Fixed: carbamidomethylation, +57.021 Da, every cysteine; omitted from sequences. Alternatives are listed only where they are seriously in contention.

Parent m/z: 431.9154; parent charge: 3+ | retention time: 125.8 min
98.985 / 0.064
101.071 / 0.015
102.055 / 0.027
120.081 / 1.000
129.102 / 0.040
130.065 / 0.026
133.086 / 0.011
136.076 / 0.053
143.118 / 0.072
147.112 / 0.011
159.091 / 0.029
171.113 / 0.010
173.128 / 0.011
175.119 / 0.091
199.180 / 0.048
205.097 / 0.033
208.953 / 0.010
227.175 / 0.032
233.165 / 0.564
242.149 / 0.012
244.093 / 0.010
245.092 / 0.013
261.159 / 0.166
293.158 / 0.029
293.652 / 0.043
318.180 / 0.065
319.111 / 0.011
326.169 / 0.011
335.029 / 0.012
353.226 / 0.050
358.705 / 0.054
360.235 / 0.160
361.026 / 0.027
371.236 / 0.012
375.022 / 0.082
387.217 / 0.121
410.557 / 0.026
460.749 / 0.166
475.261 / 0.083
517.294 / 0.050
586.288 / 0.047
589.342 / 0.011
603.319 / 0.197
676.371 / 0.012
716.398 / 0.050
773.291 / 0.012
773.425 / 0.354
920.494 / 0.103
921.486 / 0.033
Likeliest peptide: FLLFGIQDGKR
Probability correct: 70%
Could also be: FLLFGLQN(+0.98)GKR - 20%
Annotation (top candidate): 101.071 is immonium Q; 120.081 is immonium F; 143.118 is int. GI-CO; 171.113 is int. GI; 175.119 is y(1); 199.180 is int. LL-CO; 205.097 is int. FG; 227.175 is int. LL; 233.165 is a(2); 242.149 is int. IQ; 244.093 is int. QD; 261.159 is b(2); 293.158 is y(5)-H2O^2; 293.652 is y(5)-NH3^2; 318.180 is int. LFG; 358.705 is y(6)^2; 360.235 is y(3); 387.217 is y(7)^2; 460.749 is y(8)^2; 475.261 is y(4); 517.294 is y(9)^2; 586.288 is y(5)-NH3; 603.319 is y(5); 716.398 is y(6); 773.425 is y(7); 920.494 is y(8)

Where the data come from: The sample material stems from Homo sapiens. Recorded for this sample: material: saphenous vein tissue; clinical group: normal saphenous vein; extract: 4 M guanidine hydrochloride extract. Enzymatic digestion was performed using trypsin. Fragmentation mode: HCD.